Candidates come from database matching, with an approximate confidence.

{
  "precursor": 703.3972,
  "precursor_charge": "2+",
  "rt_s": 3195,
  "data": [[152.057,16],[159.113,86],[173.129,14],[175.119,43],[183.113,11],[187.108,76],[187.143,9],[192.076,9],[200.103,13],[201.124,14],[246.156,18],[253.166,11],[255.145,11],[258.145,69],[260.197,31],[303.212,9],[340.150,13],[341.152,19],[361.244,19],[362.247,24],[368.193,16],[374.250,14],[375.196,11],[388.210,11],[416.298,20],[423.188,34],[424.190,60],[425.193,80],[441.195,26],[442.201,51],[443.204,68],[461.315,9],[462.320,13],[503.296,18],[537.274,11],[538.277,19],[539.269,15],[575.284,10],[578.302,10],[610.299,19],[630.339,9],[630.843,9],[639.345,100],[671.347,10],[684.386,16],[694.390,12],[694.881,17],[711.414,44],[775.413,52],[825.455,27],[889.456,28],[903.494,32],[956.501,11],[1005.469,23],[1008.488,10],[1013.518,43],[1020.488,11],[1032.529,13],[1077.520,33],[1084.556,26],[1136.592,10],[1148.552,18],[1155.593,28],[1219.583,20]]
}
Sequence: LREIYLDEARK, 45% or LREIYIDEARK, 45%
Peak annotations, taking the likeliest candidate: y2 303.212, y3 374.250, y4 503.296, y9 1136.592, b7 903.494, b8 1032.529, b10^2 630.339, b2-NH3 253.166, parent-H2O^2 694.390, parent-NH3^2 694.881, b10^2 iso1 630.843
Probable co-eluting peptide: SVAAGMNPM(ox)DLKR [z=2] - y1 175.119, b2 187.108, b3 258.145, y3 416.298, y6 775.413, y7 889.456, y8 1020.488, y9 1077.520, y10 1148.552, y11 1219.583

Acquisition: Species listed for the study: Alteromonas macleodii and Ruegeria pomeroyi DSS-3. Cleavage enzyme: trypsin. Spectra from Orbitrap Fusion.